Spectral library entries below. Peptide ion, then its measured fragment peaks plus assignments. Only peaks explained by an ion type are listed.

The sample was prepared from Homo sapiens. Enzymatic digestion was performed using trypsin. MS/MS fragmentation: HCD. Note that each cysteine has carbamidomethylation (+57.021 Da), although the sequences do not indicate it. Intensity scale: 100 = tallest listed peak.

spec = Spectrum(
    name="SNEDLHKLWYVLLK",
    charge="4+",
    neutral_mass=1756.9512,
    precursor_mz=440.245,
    data=[(102.055, 14, "imm. E"), (110.072, 42, "imm. H"), (129.103, 67, "y(1)-H2O"), (130.087, 61, "y(1)-NH3"), (136.076, 75, "imm. Y"), (147.113, 100, "y(1)"), (159.092, 71, "imm. W"), (185.055, 20, "b(2)-NH3"), (185.166, 4, "int(VL-CO)"), (199.181, 25, "int(LL-CO)"), (202.083, 30, "b(2)"), (213.160, 21, "int(VL)"), (216.099, 11, "int(NE-CO)"), (227.175, 8, "int(LL)"), (235.144, 13, "int(YV-CO)"), (242.186, 5, "y(2)-H2O"), (244.094, 4, "int(NE)"), (251.150, 6, "int(LH)"), (260.197, 67, "y(2)"), (263.139, 13, "int(YV)"), (266.161, 13, "int(HK)"), (300.169, 5, "int(LW)"), (314.096, 8, "b(3)-NH3"), (322.154, 4, "int(WY-CO)"), (350.148, 4, "int(WY)"), (373.281, 60, "y(3)"), (376.223, 15, "int(YVL)"), (402.736, 4, "y(6)-NH3++"), (438.278, 15, "y(10)+++"), (449.221, 7, "int(WYV)"), (472.349, 39, "y(4)"), (476.620, 4, "y(11)+++"), (519.635, 4, "y(12)+++"), (562.284, 4, "b(9)++"), (600.376, 17, "y(9)++"), (635.303, 7, "b(10)-NH3++"), (635.410, 30, "y(5)"), (714.419, 12, "y(11)++"), (821.485, 18, "y(6)"), (919.461, 8, "b(8)-H2O"), (920.451, 9, "b(8)-NH3"), (934.569, 14, "y(7)"), (1062.665, 5, "y(8)")]
)
Confidence in the match: 99%

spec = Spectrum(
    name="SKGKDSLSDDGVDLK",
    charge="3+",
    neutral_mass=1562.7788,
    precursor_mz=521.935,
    data=[(129.102, 100, "y(1)-H2O"), (130.087, 14, "y(1)-NH3"), (147.113, 21, "y(1)"), (173.129, 7, "int(SL-CO)"), (175.071, 5, "int(DS-CO)"), (186.124, 6, "int(KG)"), (198.124, 2, "b(2)-H2O"), (201.124, 6, "int(SL)"), (203.066, 7, "int(DS)"), (216.134, 12, "b(2)"), (242.186, 2, "y(2)-H2O"), (258.644, 2, "b(5)++"), (260.197, 41, "y(2)"), (272.125, 4, "int(DGV)"), (301.152, 4, "int(GKD)"), (349.694, 4, "b(7)-H2O++"), (358.701, 3, "b(7)++"), (375.225, 11, "y(3)"), (387.150, 2, "int(DDGV)"), (401.252, 2, "b(4)"), (402.217, 2, "b(8)++"), (498.267, 2, "b(5)-H2O"), (515.930, 4, "p-H2O+++"), (516.275, 6, "b(5)"), (531.314, 17, "y(5)"), (585.299, 2, "b(6)-H2O"), (603.312, 7, "b(6)"), (628.327, 2, "y(6)-H2O"), (646.340, 18, "y(6)"), (652.805, 7, "b(13)++"), (674.832, 15, "y(13)++"), (716.392, 5, "b(7)"), (738.877, 2, "y(14)++"), (761.368, 20, "y(7)"), (830.386, 4, "y(8)-H2O"), (831.379, 7, "y(8)-NH3"), (848.398, 37, "y(8)"), (961.477, 2, "y(9)"), (1048.515, 2, "y(10)"), (1163.541, 3, "y(11)")]
)
Confidence in the match: 99%

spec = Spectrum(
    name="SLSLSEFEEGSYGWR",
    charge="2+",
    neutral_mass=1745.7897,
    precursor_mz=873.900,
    data=[(136.076, 68, "imm. Y"), (145.061, 2, "int(GS)"), (158.093, 14, "y(1)-NH3"), (159.092, 18, "imm. W"), (173.129, 100, "a(2)"), (175.119, 49, "y(1)"), (183.113, 10, "b(2)-H2O"), (187.072, 6, "int(EG)"), (189.087, 6, "int(SE-CO)"), (193.098, 6, "int(YG-CO)"), (199.072, 8, "int(SE-H2O)"), (201.124, 50, "b(2)"), (216.114, 5, "int(GW-CO)"), (217.082, 16, "int(SE)"), (221.093, 4, "int(YG)"), (244.109, 7, "int(GW)"), (249.124, 7, "int(EF-CO)"), (270.145, 42, "b(3)-H2O"), (277.119, 6, "int(EF)"), (288.157, 15, "b(3)"), (344.172, 5, "y(2)-NH3"), (361.199, 3, "y(2)"), (364.152, 4, "int(SEF)"), (401.195, 5, "y(3)-NH3"), (418.219, 5, "y(3)"), (581.285, 5, "y(4)"), (725.335, 15, "y(6)"), (854.383, 10, "y(7)"), (983.427, 6, "y(8)"), (1130.493, 9, "y(9)"), (1346.575, 6, "y(11)")]
)
Confidence in the match: 99%

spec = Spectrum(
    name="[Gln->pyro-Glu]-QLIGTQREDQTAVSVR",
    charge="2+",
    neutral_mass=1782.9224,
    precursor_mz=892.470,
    data=[(101.072, 13, "imm. Q"), (102.056, 7, "imm. E"), (112.088, 6, "imm. R-NH3"), (141.066, 6, "int(GT-H2O)"), (143.118, 7, "int(IG-CO)"), (158.093, 31, "y(1)-NH3"), (159.077, 5, "int(GT)"), (159.113, 20, "int(VS-CO)"), (169.097, 4, "int(VS-H2O)"), (171.113, 5, "int(IG)"), (175.119, 100, "y(1)"), (187.108, 15, "int(VS)"), (197.129, 12, "a(2)"), (216.098, 4, "int(DQ-CO)"), (244.093, 5, "int(DQ)"), (257.160, 4, "y(2)-NH3"), (274.187, 11, "y(2)"), (338.207, 15, "b(3)"), (344.193, 13, "y(3)-NH3"), (361.220, 28, "y(3)"), (395.228, 4, "b(4)"), (460.288, 6, "y(4)"), (478.264, 6, "b(5)-H2O"), (496.282, 7, "b(5)"), (531.327, 12, "y(5)"), (618.310, 5, "b(11)-H2O++"), (627.310, 17, "b(11)++"), (632.374, 13, "y(6)"), (760.432, 80, "y(7)"), (780.431, 13, "b(7)"), (875.458, 17, "y(8)"), (883.461, 40, "p-H2O++"), (909.475, 12, "b(8)"), (1004.503, 28, "y(9)"), (1024.507, 79, "b(9)"), (1143.571, 14, "y(10)-NH3"), (1152.560, 12, "b(10)"), (1253.624, 13, "b(11)"), (1324.652, 17, "b(12)")]
)
Confidence in the match: 99%

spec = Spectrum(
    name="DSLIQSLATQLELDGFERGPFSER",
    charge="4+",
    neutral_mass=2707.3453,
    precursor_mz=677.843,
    data=[(101.072, 12, "imm. Q"), (102.056, 9, "imm. E"), (120.081, 44, "imm. F"), (158.092, 6, "y(1)-NH3"), (175.072, 11, "a(2)"), (175.119, 40, "y(1)"), (203.066, 11, "b(2)"), (298.140, 39, "b(3)-H2O"), (311.172, 9, "int(IQS-H2O)"), (316.151, 19, "b(3)"), (329.182, 6, "int(IQS)"), (424.722, 8, "y(7)++"), (429.232, 7, "b(4)"), (591.289, 100, "y(10)++"), (635.317, 6, "y(5)"), (648.802, 22, "y(11)++"), (692.333, 15, "y(6)"), (705.345, 39, "y(12)++"), (760.856, 9, "y(13)-H2O++"), (769.866, 44, "y(13)++"), (826.408, 39, "y(14)++"), (831.405, 7, "y(7)-NH3"), (881.923, 11, "y(15)-NH3++"), (940.959, 8, "y(16)++"), (960.449, 7, "y(8)-NH3"), (967.977, 6, "y(17)-NH3++"), (976.484, 10, "y(17)++"), (1077.046, 7, "b(20)-H2O++")]
)
Confidence in the match: 99%